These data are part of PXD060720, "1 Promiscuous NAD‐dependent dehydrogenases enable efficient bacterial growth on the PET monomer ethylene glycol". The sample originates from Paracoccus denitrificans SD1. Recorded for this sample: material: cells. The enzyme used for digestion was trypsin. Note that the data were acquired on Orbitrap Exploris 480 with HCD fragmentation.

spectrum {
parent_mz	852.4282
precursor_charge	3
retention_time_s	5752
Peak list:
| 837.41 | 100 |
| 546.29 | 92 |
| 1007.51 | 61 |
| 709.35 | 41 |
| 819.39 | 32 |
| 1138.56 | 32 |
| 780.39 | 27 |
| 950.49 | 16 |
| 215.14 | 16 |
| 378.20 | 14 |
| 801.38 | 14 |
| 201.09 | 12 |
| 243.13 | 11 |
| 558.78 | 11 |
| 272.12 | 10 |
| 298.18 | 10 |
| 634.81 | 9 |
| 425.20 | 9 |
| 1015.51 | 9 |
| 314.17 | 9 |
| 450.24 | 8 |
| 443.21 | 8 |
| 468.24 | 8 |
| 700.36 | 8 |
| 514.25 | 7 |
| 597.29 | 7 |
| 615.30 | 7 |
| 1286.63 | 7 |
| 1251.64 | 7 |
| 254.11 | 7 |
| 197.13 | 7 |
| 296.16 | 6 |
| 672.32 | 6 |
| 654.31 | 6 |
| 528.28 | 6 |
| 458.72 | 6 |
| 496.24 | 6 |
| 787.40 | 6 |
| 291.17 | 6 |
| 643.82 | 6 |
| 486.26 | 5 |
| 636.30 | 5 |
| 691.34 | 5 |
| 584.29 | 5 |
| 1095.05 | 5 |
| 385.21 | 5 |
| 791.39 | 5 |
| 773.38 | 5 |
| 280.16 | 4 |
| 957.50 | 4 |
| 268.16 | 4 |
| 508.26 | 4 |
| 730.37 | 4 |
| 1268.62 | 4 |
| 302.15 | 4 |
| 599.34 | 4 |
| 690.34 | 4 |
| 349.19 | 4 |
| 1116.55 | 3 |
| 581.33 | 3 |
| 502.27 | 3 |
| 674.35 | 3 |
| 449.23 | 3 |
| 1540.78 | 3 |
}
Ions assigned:
m/z 291.17: y3 +GSK
m/z 378.20: y4 +S
m/z 449.23: y5 +A
m/z 546.29: y6 +P
m/z 709.35: y7 +Y
m/z 780.39: y8 +A
m/z 837.41: y9 +G
m/z 950.49: y10 +L
m/z 1007.51: y11 +G
m/z 1138.56: y12 +M
m/z 1251.64: y13 +L
m/z 243.13: b2 +EL
m/z 314.17: b3 +A
m/z 443.21: b4 +E
m/z 514.25: b5 +A
m/z 615.30: b6 +T
m/z 672.32: b7 +G
m/z 819.39: b8 +F
m/z 1015.51: b10 +PV
m/z 1116.55: b11 +T
m/z 528.28: y6-H2O
m/z 691.34: y7-H2O
m/z 296.16: b3-H2O
m/z 425.20: b4-H2O
m/z 496.24: b5-H2O
m/z 597.29: b6-H2O
m/z 654.31: b7-H2O
m/z 801.38: b8-H2O
m/z 1286.63: b13-H2O
m/z 215.14: a2
m/z 486.26: a5
m/z 791.39: a8
m/z 197.13: int PV
m/z 201.09: int AE
m/z 254.11: int AEA-H2O
m/z 272.12: int AEA
m/z 280.16: int PVT-H2O
m/z 298.18: int PVT
m/z 302.15: int LMG
m/z 385.21: int LAEA
m/z 599.34: int PVTSTL
Shortlist:
#1 ELAEATGFPVTSTLMGLGAYPASGSK: near certain
PTMs: none
Formula: C113H179N27O38S
Error: +0.1 ppm
Backbone bonds with an ion: 20 of 25
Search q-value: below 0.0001
Source protein: Acetolactate synthase (Pden_2169, A1B417)
Residues: 220-245
Organism: Paracoccus denitrificans
Order not shown by the fragments: E1-L2, P9-V10, S12-T13, G24-K26